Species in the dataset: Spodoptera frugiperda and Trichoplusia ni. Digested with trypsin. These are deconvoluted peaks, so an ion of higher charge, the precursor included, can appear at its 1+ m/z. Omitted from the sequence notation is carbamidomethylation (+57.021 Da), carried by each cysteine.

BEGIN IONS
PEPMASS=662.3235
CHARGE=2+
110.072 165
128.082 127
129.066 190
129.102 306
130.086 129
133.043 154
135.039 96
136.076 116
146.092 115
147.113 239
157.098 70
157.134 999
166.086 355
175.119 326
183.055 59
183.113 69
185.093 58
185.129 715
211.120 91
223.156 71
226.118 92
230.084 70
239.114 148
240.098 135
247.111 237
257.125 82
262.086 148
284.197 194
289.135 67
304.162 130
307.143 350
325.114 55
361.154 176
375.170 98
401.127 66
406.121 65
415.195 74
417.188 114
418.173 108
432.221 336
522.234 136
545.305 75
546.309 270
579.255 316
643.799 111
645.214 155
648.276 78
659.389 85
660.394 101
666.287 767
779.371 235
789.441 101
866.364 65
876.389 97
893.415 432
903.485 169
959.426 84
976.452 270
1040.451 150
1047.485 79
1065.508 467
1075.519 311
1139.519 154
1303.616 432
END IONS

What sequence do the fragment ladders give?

Given a precursor m/z of 662.3235 and a charge of 2+, the neutral mass equals 1322.632 Da.

Series: y; read from: C-terminus; start: water plus a proton (19.018):
y1 147.113: +128.095 = K
y2 307.143: +160.030 = C(+57.02)
y4 522.234: +215.091 = a mass that would fit N + T, or Q + S
y5 579.255: +57.021 = G
y6 666.287: +87.032 = S
y7 779.371: +113.084 = L/I
y8 893.415: +114.044 = N
y9 1040.451: +147.036 = M(+15.99)
y10 1139.519: +99.068 = V
From the last y ion up to MH+: 184.12 = a mass that would fit A + L/I

b ladder as read from the N-terminus, with a proton (1.007) as the base:
b2 185.129: +184.122 = a mass that would fit A + L/I
b3 284.197: +99.068 = V

Result: <184.122>VM[+15.9949]NLSG<215.091>CK, incomplete where a mass is shown. Any L could be I.

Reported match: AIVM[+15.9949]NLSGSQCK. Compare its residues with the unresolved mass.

184.122: AI, 184.121 by calculation
215.091: SQ, 215.091 by calculation
Its calculated mass is 1322.632 Da, and the precursor gives 1322.632.

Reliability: 99%
Fragment ions:
129.102: y1-H2O
130.086: y1-NH3
133.043: Imm-C(cam)
147.113: y1
157.134: a2
185.129: b2
247.111: internal VM[+15.9949]
262.086: internal M[+15.9949]N
284.197: b3
289.135: y2-H2O
307.143: y2
361.154: internal VM[+15.9949]N
375.170: internal M[+15.9949]NL
418.173: y3-NH3
522.234: y4
579.255: y5
648.276: y6-H2O
666.287: y6
779.371: y7
876.389: y8-NH3
893.415: y8
976.452: y9-CH4SO
1040.451: y9
1075.519: y10-CH4SO
1139.519: y10